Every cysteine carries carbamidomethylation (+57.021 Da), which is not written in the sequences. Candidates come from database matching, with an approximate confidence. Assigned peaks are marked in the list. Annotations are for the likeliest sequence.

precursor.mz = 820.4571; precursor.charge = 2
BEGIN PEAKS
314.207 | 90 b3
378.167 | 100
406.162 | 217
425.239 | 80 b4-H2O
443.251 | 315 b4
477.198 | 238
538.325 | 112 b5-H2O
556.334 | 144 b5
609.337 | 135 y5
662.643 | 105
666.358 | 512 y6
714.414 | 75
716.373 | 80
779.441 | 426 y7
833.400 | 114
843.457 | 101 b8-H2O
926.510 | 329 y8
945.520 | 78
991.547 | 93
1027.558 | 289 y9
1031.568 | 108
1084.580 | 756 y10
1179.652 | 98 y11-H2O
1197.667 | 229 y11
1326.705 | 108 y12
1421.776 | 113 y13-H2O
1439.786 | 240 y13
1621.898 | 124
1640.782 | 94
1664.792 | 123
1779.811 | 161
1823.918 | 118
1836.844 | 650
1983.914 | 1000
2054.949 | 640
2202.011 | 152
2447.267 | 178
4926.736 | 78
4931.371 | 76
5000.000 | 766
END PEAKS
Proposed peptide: TVLELGTFLGYSALR
Probability: 0.99
Formula: C76H122N18O22; Theoretical neutral mass: 1638.8981 Da; Matched intensity: 43%; Backbone bonds with an ion: 9 of 14; Order taken from the database: T1-V2, Y11-R15

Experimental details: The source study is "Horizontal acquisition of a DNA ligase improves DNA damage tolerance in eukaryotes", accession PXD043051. The sample analysed here came from Adineta vaga. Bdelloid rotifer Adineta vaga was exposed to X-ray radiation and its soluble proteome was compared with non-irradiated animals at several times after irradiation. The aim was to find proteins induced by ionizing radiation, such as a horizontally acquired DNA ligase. Sample details: material: whole animal soluble protein extract. The proteins underwent trypsin digestion. Note that the instrument was timsTOF Pro.